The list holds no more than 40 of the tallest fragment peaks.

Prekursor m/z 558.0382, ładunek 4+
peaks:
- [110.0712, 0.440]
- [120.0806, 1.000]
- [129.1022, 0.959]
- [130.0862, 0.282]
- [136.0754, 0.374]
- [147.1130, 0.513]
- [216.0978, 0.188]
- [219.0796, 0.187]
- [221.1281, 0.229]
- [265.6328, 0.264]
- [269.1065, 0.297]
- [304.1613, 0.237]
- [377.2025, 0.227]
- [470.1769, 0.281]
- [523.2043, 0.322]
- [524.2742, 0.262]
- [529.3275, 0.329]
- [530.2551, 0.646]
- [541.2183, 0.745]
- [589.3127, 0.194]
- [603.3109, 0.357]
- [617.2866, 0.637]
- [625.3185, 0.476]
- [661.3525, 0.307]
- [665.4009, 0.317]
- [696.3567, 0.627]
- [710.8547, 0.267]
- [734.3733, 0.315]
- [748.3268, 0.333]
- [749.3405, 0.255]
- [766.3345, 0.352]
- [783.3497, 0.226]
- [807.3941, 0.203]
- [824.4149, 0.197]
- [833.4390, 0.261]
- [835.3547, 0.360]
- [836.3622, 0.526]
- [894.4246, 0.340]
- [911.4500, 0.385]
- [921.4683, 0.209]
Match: HMNSAPQKPTLLSQATFTEK
Estimated confidence: 0.99
Also possible: n/a
Modified residues: none
Cleavages seen: 13 of 19
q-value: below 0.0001
Protein's organism: Mus musculus
Measured neutral mass: 2228.124 Da
Order not shown by the fragments: H1-M2, N3-S4, P6-Q7, P9-L11, T18-E19
Identified fragments:
147.1130 → y1
377.2025 → y3
524.2742 → y4
625.3185 → y5
696.3567 → y6
824.4149 → y7
911.4500 → y8
269.1065 → b2
470.1769 → b4
541.2183 → b5
766.3345 → b7
894.4246 → b8
603.3109 → b11^2+
129.1022 → y1-H2O
130.0862 → y1-NH3
304.1613 → y5-H2O^2+
807.3941 → y7-NH3
523.2043 → b5-H2O
748.3268 → b7-H2O
216.0978 → internal SQ
665.4009 → internal PQKPTL
110.0712 → immonium H
120.0806 → immonium F

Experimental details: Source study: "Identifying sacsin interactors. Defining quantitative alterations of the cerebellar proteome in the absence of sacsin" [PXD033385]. The study's record names Homo sapiens and Mus musculus. Sample conditions: strain: C57BL/6; material: cerebellum; genotype: wild type; extract: whole tissue lysate (8 M urea); method: Orbitrap Exploris 480. Digestion enzyme: trypsin. Peptide fragmentation: HCD.